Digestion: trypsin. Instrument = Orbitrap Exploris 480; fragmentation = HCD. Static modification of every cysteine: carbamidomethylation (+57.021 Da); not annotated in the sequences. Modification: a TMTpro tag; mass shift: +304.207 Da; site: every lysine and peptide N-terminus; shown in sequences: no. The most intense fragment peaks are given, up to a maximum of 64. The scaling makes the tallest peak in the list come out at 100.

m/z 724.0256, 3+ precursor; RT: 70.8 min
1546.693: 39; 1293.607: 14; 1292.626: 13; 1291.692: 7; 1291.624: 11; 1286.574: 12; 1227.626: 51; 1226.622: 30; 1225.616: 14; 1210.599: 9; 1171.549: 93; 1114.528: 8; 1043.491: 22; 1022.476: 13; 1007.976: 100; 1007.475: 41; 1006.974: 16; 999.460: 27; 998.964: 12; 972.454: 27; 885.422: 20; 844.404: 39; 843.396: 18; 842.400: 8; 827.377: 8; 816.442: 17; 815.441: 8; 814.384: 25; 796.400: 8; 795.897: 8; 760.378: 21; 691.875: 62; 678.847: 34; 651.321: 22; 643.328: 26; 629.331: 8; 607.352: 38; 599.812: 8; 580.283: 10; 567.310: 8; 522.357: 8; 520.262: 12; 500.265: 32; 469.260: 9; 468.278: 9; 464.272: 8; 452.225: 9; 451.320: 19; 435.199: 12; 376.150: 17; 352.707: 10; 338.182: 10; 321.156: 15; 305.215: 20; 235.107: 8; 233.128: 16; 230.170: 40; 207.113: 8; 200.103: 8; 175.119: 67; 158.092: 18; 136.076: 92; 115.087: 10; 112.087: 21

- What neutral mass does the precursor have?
  2169.055 Da; that is (m/z − 1.00728) times 3.

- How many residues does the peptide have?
  It contains 16 residues.

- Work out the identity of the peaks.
  1171.549 is y11, 136.076 is immonium Y, 175.119 is y1, 1546.693 is y14, 607.352 is b2-NH3, 678.847 is b10++, 500.265 is b5++, 972.454 is y8, 643.328 is b9++, 814.384 is y6, 1043.491 is y9, 651.321 is y5, 112.087 is immonium R-NH3, 760.378 is b11++, 305.215 is cleaved tag, 885.422 is y7, 158.092 is y1-NH3, 376.150 is int(PYD), 321.156 is y2-NH3, 520.262 is b6-NH3++, 1286.574 is y12, 435.199 is y3-NH3, 352.707 is b3-NH3++, 338.182 is y2, 580.283 is y4, 468.278 is b1, 452.225 is y3, 796.400 is b12++ M+1, 1114.528 is y10, 599.812 is b8++, 200.103 is int(AQ), 235.107 is int(AY), 207.113 is int(AY-CO), 795.897 is b12++

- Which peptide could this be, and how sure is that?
  YRPYDGAASAYAQNYR - very strong, 99%

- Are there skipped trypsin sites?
  There are none.